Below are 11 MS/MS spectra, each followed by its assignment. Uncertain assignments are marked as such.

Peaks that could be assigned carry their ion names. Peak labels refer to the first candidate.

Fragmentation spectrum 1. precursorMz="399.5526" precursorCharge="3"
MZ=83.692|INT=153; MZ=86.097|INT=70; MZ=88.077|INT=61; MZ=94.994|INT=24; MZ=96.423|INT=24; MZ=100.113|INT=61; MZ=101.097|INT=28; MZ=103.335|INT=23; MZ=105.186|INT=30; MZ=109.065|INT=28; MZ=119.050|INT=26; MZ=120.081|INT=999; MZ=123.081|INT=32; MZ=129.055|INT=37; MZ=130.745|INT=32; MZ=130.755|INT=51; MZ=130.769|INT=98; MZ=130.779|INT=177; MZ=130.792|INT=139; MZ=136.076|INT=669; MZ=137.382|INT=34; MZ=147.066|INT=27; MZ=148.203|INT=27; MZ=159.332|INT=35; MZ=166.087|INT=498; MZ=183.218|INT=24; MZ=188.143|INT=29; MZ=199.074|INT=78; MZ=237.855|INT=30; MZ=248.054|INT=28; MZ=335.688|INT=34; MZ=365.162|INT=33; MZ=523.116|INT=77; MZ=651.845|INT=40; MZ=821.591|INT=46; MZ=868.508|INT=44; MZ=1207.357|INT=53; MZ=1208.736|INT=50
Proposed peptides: unknown

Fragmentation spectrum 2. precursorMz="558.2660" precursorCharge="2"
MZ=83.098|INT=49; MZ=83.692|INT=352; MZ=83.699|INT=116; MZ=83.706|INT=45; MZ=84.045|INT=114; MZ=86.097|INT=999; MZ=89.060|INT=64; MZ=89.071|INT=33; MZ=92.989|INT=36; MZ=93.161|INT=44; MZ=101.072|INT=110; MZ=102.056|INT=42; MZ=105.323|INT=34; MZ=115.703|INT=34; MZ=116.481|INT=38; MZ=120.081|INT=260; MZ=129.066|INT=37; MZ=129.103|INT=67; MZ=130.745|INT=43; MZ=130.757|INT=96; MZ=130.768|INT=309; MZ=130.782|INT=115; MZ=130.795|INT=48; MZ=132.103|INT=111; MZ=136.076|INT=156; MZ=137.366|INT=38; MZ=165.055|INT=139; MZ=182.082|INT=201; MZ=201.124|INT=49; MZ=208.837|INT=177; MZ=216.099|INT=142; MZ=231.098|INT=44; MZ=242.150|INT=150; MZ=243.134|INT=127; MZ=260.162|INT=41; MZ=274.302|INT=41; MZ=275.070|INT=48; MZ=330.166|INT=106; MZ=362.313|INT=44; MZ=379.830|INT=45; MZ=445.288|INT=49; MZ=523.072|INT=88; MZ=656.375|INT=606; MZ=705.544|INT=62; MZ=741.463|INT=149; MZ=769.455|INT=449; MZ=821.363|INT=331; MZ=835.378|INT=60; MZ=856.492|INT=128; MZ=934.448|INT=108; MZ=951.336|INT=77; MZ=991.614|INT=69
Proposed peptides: no reliable match

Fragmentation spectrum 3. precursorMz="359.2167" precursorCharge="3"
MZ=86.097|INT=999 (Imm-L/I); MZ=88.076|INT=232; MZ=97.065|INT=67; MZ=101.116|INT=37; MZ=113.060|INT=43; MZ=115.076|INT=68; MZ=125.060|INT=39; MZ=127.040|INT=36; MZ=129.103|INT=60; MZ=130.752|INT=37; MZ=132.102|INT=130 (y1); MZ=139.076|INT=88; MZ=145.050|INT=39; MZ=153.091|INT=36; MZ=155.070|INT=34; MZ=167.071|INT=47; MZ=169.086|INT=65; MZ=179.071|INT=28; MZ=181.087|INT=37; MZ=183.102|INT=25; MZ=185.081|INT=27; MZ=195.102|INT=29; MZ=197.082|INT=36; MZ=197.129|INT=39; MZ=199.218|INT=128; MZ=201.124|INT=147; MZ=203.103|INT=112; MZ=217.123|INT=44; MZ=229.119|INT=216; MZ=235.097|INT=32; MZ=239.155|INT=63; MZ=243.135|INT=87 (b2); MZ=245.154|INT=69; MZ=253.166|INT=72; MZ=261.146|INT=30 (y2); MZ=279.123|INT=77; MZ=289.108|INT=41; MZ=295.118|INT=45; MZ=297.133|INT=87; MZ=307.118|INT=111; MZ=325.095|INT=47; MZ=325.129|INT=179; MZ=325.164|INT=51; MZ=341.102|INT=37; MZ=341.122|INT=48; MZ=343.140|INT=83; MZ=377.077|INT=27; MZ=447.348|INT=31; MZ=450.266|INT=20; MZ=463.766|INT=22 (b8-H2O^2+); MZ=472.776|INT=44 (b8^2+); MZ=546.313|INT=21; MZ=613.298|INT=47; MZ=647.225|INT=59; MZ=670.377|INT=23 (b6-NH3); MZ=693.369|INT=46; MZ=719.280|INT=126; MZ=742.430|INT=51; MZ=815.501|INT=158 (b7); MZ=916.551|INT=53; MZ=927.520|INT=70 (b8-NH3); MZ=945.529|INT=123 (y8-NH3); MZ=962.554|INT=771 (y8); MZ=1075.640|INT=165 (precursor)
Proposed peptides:
1. LESTKKKEL (0.45)

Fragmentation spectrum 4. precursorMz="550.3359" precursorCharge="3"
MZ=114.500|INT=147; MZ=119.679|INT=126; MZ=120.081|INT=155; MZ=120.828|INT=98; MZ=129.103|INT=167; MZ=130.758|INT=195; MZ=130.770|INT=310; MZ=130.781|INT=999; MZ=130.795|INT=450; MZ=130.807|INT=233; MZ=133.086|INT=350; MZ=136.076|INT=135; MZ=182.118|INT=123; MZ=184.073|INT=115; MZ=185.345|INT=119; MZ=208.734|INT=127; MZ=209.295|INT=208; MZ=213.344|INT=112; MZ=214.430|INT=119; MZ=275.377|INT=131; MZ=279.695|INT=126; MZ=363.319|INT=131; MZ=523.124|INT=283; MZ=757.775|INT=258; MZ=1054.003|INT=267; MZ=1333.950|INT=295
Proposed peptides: no reliable match

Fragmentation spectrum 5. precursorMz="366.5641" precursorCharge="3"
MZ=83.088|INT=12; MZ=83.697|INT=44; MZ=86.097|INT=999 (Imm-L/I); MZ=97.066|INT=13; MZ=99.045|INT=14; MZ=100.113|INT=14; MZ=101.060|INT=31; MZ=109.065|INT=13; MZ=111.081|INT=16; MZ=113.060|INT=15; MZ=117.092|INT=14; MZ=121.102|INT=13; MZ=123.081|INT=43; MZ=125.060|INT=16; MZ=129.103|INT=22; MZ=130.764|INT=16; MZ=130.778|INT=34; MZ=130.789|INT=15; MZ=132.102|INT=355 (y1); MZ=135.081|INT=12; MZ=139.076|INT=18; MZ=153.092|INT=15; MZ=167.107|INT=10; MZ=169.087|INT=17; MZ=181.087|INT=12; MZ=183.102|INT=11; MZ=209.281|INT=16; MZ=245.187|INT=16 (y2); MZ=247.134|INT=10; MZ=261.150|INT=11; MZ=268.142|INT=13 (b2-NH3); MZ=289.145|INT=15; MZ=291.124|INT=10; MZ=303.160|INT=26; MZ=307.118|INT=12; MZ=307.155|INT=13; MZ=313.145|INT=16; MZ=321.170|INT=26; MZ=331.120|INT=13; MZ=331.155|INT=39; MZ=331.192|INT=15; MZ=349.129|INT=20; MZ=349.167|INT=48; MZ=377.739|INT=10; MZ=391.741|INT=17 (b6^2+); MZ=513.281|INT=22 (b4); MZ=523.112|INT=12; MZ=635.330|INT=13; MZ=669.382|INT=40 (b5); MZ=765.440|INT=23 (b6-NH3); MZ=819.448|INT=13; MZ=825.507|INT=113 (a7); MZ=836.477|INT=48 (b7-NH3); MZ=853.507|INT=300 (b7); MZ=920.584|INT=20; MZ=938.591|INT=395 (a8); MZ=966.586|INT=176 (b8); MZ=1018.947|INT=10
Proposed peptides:
1. QRIDRLALL (0.99)
Source protein: Nuclear mitotic apparatus protein 1 (NUMA1, Q14980)
Position in protein: 256-264

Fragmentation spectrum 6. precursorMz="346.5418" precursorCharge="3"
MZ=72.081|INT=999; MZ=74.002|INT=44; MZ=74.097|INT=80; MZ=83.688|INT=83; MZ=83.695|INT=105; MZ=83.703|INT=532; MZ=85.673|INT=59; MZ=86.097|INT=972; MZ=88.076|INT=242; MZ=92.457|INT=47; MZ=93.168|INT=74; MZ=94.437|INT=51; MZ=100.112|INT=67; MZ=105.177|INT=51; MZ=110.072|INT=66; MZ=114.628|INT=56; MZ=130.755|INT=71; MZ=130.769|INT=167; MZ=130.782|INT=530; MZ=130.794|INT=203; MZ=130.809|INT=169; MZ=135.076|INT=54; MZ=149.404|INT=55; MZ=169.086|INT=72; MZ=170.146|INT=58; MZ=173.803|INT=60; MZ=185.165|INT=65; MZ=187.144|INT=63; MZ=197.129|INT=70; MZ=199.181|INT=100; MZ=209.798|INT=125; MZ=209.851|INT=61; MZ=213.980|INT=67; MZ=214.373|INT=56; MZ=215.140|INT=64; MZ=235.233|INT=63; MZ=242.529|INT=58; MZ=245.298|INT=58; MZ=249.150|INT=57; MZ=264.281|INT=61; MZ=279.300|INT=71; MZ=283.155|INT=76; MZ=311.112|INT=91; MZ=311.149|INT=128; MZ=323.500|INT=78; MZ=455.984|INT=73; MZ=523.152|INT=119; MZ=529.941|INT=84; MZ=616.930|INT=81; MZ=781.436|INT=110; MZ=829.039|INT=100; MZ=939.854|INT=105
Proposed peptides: no peptide assigned

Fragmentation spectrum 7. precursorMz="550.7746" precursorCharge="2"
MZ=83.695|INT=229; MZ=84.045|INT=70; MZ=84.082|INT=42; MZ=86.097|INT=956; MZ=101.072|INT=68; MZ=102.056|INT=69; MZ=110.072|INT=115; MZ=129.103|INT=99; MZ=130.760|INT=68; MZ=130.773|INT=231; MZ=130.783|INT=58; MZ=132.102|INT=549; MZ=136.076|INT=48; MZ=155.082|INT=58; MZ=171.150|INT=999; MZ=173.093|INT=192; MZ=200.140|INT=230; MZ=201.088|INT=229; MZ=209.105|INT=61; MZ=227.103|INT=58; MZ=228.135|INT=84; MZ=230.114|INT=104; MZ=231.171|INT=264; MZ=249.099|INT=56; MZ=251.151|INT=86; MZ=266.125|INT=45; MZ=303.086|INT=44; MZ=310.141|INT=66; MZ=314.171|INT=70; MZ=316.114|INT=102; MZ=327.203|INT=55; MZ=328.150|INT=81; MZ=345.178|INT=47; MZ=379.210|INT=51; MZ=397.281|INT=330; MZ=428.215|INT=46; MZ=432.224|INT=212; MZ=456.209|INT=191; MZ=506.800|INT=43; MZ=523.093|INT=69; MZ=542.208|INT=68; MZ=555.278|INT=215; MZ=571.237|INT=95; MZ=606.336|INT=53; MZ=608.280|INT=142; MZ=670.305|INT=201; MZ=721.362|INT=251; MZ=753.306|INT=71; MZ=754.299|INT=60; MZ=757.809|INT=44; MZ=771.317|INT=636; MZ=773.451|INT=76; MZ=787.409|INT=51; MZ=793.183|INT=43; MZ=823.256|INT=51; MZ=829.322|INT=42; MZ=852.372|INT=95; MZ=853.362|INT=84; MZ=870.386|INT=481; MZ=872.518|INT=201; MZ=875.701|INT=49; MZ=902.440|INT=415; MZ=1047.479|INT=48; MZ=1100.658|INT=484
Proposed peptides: unidentified

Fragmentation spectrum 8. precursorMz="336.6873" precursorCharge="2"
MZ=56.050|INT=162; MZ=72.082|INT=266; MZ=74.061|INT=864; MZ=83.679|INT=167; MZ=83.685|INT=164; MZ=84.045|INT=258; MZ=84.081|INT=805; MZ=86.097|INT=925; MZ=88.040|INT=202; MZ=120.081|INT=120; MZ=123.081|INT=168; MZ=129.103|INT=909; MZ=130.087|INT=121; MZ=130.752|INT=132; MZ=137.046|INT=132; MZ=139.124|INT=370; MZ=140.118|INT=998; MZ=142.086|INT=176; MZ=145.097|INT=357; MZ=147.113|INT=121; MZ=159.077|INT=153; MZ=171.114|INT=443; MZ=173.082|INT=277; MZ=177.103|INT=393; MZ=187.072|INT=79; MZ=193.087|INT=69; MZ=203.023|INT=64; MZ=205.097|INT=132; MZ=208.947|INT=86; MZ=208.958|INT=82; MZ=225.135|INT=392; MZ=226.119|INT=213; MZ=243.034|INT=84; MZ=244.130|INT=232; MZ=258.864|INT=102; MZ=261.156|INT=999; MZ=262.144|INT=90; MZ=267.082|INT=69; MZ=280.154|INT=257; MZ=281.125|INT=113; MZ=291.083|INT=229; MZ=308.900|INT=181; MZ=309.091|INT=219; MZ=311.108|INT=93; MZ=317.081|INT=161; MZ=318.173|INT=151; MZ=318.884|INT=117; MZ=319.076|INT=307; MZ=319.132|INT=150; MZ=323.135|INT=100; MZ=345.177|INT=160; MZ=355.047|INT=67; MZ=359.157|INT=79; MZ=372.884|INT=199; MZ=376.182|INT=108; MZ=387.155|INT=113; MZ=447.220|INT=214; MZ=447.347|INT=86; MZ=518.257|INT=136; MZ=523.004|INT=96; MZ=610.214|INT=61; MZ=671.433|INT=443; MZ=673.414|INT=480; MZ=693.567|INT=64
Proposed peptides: unidentified

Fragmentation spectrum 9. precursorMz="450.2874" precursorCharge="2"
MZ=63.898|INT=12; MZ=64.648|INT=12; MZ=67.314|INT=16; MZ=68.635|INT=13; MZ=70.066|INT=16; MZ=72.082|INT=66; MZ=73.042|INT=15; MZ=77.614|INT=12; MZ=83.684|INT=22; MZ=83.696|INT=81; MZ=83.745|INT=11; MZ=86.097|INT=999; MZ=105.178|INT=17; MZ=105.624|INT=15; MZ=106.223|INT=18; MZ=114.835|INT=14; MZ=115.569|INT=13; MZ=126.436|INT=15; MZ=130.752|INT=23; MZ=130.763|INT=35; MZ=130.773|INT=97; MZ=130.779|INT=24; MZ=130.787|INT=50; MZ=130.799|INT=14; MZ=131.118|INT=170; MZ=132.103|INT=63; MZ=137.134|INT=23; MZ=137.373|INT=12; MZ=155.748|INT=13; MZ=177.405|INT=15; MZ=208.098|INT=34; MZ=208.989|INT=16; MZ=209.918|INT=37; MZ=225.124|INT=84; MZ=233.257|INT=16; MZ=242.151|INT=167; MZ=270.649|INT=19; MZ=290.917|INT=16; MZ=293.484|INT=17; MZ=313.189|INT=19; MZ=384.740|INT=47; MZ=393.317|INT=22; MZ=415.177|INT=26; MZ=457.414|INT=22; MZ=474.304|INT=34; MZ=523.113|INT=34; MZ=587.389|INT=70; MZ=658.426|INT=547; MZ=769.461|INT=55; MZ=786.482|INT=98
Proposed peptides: no reliable match

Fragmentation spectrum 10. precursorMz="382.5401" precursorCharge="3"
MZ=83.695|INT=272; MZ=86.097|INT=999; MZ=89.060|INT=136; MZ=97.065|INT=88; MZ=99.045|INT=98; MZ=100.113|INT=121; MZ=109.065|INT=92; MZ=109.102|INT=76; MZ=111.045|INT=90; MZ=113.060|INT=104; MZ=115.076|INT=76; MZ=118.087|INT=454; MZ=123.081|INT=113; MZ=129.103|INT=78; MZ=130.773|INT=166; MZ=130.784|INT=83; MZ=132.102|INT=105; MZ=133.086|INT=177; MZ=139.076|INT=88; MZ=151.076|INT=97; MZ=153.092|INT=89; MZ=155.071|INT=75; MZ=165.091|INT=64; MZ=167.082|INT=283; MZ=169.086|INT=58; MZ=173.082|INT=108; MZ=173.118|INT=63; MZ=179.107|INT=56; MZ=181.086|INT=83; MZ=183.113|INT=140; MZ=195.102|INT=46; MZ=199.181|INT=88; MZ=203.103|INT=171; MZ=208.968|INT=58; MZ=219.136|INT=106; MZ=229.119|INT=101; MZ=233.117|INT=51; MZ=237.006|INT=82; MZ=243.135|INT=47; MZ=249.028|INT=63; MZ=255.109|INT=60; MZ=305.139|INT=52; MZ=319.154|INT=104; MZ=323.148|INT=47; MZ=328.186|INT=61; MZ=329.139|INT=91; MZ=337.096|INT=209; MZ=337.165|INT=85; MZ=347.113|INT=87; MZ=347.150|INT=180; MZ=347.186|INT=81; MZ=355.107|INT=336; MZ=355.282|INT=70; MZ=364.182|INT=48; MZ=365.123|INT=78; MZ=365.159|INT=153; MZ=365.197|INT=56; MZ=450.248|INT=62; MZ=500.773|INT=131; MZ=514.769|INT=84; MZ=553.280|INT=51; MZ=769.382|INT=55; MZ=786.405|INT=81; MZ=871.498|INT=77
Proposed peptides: unassigned

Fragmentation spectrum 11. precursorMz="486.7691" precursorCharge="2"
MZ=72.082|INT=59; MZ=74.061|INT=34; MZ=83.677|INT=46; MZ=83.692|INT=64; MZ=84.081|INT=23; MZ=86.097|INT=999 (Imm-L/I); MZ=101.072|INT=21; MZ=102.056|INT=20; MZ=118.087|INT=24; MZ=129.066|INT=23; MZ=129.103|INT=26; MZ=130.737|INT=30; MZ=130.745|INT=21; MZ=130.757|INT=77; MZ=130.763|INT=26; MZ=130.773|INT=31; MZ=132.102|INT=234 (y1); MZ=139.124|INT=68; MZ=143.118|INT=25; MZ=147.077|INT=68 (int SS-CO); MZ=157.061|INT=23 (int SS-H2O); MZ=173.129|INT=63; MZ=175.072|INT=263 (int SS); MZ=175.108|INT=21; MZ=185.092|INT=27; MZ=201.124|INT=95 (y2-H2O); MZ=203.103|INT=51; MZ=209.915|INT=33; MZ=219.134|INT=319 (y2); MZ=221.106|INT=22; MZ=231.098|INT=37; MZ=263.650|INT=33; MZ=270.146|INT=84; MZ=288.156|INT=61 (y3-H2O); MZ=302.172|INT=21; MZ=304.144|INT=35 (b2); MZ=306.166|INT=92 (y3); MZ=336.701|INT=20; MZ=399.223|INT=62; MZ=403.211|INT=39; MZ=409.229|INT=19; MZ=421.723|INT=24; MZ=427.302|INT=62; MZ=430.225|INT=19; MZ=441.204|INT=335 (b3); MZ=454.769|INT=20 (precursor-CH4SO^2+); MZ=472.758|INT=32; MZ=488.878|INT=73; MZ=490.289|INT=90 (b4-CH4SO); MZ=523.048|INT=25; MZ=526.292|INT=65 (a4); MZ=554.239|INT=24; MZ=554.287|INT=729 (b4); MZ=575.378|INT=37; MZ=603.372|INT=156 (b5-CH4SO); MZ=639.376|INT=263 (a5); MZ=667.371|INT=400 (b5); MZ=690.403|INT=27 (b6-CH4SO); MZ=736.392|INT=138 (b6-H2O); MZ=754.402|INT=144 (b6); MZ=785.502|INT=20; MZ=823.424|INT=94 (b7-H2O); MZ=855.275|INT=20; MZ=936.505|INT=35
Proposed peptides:
1. M[+15.9949]RHLISSL (0.95)

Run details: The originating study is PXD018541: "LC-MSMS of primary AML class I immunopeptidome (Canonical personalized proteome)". Sample origin: Homo sapiens. About 98 million thawed leukemic blasts were snap-frozen. MHC class I peptides were immunopurified and analysed by label-free LC-MS/MS on a Q Exactive HF, mostly in two technical replicates per sample. The experiment did not involve protease digestion of the sample. The instrument used was Q Exactive HF.